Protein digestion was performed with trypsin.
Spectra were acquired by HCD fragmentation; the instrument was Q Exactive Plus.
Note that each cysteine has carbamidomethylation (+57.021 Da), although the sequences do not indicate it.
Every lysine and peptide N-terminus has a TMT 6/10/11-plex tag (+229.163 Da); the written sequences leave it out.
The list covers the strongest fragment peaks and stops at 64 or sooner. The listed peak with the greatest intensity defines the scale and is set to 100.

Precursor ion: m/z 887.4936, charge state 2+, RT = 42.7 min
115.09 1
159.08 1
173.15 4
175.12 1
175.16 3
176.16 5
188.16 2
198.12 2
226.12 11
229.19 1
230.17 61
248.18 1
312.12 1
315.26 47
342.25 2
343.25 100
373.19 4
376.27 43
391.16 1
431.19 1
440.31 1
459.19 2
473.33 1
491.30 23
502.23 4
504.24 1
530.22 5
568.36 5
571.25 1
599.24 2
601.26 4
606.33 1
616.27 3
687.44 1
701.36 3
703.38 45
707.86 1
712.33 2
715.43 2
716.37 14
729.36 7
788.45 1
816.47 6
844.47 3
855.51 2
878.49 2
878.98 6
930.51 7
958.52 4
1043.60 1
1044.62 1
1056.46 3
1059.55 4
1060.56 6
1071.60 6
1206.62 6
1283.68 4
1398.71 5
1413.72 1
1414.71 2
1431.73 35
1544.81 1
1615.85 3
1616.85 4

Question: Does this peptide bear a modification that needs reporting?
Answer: No modifications to list.

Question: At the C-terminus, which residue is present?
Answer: K (lysine).

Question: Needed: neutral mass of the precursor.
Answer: From (m/z − 1.00728) × 2 we get 1772.973 Da.

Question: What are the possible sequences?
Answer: IPQFENLPDDK - 99%

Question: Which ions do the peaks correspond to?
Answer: 376.27: y1+ +K | 491.30: y2+ +D | 606.33: y3+ +D | 703.38: y4+ +P | 816.47: y5+ +L | 930.51: y6+ +N | 1059.55: y7+ +E | 1206.62: y8+ +F | 1431.73: y10+ +PQ | 716.37: y10++ | 343.25: b1+ +I | 440.31: b2+ +P | 568.36: b3+ +Q | 715.43: b4+ +F | 844.47: b5+ +E | 958.52: b6+ +N | 1071.60: b7+ +L | 1283.68: b9+ +PD | 1398.71: b10+ +D | 1413.72: y10-H2O+ | 1414.71: y10-NH3+ | 707.86: y10-NH3++ | 315.26: a1+ | 687.44: a4+ | 1043.60: a7+ | 878.49: p-H2O++ | 878.98: p-NH3++ | 198.12: int PQ-CO | 226.12: int PQ | 373.19: int PQF | 391.16: int FEN | 502.23: int PQFE | 504.24: int FENL | 616.27: int PQFEN | 729.36: int PQFENL | 230.17: tag ion | 1044.62: a7+ isotope

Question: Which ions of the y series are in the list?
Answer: y1, y2, y3, y4, y5, y6, y7, y8 and y10.

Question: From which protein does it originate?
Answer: Cyclic nucleotide-binding domain-containing protein (E8L03_01095, A0ABX6NDD5), residues 9 to 19 (other genes whose proteins hold it: 1).

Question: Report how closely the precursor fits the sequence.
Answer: Since the calculated m/z is 887.4930, the error works out to +0.7 ppm.

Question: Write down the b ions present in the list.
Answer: b1, b2, b3, b4, b5, b6, b7, b9 and b10.